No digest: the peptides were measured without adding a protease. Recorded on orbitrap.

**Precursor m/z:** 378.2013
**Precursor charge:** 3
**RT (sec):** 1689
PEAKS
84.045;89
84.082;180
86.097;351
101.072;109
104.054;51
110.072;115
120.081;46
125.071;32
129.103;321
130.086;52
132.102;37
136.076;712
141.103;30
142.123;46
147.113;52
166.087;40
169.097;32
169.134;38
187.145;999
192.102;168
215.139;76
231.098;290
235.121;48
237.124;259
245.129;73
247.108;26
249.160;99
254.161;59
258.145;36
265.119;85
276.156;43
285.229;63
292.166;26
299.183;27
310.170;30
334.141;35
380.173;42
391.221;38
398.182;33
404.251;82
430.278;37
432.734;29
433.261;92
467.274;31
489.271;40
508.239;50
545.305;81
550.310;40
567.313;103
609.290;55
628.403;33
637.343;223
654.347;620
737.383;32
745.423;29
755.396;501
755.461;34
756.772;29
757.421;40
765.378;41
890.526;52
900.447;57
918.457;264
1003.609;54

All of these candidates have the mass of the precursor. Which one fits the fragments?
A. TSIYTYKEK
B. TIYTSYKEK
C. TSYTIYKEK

Chosen: B (TIYTSYKEK). The number of matched b and y ions is 4 for A, 8 for B and 5 for C.

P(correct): 99%
Ion assignments: y1 147.113, y2 276.156, y3 404.251, y4 567.313, y5 654.347, y6 755.396, y7 918.457, b2 215.139, y1-18 129.103, y1-17 130.086, y2-18 258.145, y6-18 737.383, y7-18 900.447, a2 187.145, int. YT-28 237.124, int. YT-18 247.108, int. YT 265.119, int. YK 292.166, int. SYKE 508.239, Imm-E-18 84.045, Imm-K-17 84.082, Imm-L/I 86.097, Imm-Y 136.076